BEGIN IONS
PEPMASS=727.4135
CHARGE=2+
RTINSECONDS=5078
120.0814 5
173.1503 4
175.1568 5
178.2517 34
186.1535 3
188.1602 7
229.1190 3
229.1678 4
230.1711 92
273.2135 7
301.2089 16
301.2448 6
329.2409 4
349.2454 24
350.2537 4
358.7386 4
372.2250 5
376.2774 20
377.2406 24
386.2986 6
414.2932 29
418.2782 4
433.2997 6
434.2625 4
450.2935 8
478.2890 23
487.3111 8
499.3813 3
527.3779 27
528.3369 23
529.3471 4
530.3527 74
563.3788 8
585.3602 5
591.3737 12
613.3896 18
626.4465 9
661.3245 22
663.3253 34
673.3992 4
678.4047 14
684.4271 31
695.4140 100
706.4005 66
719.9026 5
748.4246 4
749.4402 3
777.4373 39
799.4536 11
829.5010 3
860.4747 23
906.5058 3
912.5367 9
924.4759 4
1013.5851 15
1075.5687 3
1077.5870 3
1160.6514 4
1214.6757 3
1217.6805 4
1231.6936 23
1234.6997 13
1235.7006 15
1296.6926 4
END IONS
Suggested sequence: (tmt)-FTLDAM(ox)PGK(tmt)
Probability: 99%
Could also be: n/a
Molecular formula: C60[13C]8H110N12[15N]2O18S; Calculated monoisotopic mass: 1452.8052 Da; Precursor mass error: +5.0 ppm; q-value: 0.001; Neutral mass: 1452.812 Da
Matched peaks: {"695.41": "parent-CH4SO 2+", "230.17": "intact tag", "530.35": "y3", "706.40": "b4", "777.44": "b5", "684.43": "y5-CH4SO", "349.25": "a1", "377.24": "b1", "860.47": "b6-CH4SO", "478.29": "b2", "376.28": "y1", "613.39": "y4-CH4SO", "1013.59": "y8-CH4SO", "678.40": "a4", "591.37": "b3", "799.45": "y6-CH4SO", "912.54": "y7-CH4SO", "563.38": "a3", "450.29": "a2", "433.30": "y2", "120.08": "immonium F", "924.48": "b6", "748.42": "y5", "1077.59": "y8", "749.44": "a5"}

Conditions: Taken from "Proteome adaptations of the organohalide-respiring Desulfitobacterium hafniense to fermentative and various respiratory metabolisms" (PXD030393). Sample origin: Desulfitobacterium hafniense DCB-2. Digestion of the proteins employed trypsin. The mass spectrometer used was Orbitrap Fusion Lumos, with HCD as the fragmentation method.